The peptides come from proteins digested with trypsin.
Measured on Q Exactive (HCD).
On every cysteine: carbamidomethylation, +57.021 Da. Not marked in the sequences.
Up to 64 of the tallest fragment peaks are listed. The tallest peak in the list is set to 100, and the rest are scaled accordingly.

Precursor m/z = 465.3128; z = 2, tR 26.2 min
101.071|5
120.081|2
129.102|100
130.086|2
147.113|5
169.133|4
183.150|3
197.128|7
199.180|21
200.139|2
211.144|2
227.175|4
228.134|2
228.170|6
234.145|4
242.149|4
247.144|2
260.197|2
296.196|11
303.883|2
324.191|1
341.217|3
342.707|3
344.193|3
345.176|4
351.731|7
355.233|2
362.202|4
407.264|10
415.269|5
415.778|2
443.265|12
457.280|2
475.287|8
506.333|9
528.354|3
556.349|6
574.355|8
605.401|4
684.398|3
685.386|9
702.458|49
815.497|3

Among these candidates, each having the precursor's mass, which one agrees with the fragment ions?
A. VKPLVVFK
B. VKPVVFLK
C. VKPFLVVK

Best fit: B
Matched ions (b and y): 6 for A, 9 for B and 6 for C.

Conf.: high, 99%
Peak annotations: y1+ 147.113, y2+ 260.197, y3+ 407.264, y4+ 506.333, y5+ 605.401, y6+ 702.458, y6++ 351.731, y7++ 415.778, b2+ 228.170, y1-H2O+ 129.102, y1-NH3+ 130.086, b2-NH3+ 211.144, internal PVV 296.196, internal PVVF 443.265, internal PVVFL 556.349, F immonium 120.081